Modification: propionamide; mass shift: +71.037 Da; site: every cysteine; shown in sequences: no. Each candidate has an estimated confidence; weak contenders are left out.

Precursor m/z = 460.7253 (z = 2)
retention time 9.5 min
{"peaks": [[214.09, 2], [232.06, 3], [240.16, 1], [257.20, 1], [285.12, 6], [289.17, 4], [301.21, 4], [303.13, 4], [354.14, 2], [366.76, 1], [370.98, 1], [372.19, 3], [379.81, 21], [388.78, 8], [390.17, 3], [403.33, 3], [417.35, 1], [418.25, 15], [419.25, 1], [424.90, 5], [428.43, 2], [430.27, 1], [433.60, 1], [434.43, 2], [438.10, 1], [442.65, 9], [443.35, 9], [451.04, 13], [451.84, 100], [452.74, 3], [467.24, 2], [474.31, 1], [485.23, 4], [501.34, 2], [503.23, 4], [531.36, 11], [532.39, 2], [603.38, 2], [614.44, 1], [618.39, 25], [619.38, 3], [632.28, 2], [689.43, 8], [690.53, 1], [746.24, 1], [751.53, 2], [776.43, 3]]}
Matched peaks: 289.17 y2+ | 418.25 y3+ | 531.36 y4+ | 618.39 y5+ | 689.43 y6+ | 776.43 y7+ | 388.78 y7++ | 232.06 b3+ | 303.13 b4+ | 390.17 b5+ | 503.23 b6+ | 379.81 y7-H2O++ | 214.09 b3-H2O+ | 285.12 b4-H2O+ | 372.19 b5-H2O+ | 485.23 b6-H2O+ | 451.84 precursor-H2O++ | 419.25 y3+ 13C | 532.39 y4+ 13C | 619.38 y5+ 13C | 690.53 y6+ 13C
Shortlist:
* SGSASLENR - 0.99
Modified residues: none
Chemical formula: C35H61N13O16
Precursor error: +0.1 ppm
Matched intensity: 76%
Bond coverage: 6 of 8
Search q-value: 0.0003
Neutral mass: 919.436 Da
Order not shown by the fragments: S1-G2, N8-R9

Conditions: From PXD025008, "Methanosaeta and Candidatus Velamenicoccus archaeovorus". The sample: run type: fraction series; organism: Methanosaeta and Candidatus Velamenicoccus archaeovorus (enrichment culture); material: cells; medium: methanogenic medium with limonene as carbon source; fraction: gel slice 10. Cleaved with trypsin. Setup: LTQ Orbitrap Velos, CID. Low-resolution MS/MS; allow 0.5 m/z on fragment masses.